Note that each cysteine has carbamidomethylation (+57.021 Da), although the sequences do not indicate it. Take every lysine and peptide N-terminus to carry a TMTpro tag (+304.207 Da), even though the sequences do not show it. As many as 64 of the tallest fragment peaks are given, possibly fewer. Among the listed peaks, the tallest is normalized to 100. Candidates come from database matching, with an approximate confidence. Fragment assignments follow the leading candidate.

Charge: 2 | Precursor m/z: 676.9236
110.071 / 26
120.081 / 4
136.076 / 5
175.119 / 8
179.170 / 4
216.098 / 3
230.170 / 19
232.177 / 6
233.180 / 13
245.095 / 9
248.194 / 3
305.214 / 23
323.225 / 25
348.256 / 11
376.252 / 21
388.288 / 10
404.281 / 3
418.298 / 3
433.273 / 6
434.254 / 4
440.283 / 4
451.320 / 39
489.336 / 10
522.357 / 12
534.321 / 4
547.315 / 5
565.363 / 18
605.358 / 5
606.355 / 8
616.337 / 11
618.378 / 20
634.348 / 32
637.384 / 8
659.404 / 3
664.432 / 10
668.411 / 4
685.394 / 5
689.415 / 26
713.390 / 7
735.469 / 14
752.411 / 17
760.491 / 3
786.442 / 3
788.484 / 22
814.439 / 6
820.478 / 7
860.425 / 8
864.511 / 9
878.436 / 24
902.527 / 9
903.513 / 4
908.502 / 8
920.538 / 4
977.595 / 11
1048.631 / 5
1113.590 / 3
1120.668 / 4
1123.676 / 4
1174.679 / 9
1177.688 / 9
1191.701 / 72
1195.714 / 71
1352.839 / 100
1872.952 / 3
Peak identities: 451.32 y1 +K | 565.36 y2 +N | 664.43 y3 +V | 735.47 y4 +A | 864.51 y5 +E | 977.60 y6 +L | 376.25 b1 +A | 489.34 b2 +L | 618.38 b3 +E | 689.42 b4 +A | 788.48 b5 +V | 902.53 b6 +N | 348.26 a1 | 760.49 a5 | 668.41 p-NH3^2+ | 1352.84 p | 305.21 cleaved tag
Sequence: ALEAVNK
P(correct): 0.99
PTMs: only the fixed ones; Elemental formula: C48[13C]14H107N11[15N]4O17; Error: +0.4 ppm; Intensity explained: 41%; Bonds covered: 6 of 6; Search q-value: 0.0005; Protein's organism: Rattus norvegicus

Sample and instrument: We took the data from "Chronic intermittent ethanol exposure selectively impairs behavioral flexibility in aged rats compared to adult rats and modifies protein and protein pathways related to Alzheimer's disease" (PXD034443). The origin of the sample is Rattus norvegicus. Experimental condition: material: hippocampus; time: aged (70 weeks old at start); tmt mix: ethanol gavage and water gavage rats; fraction: 17. Protease used: trypsin. Data acquired on Q Exactive HF.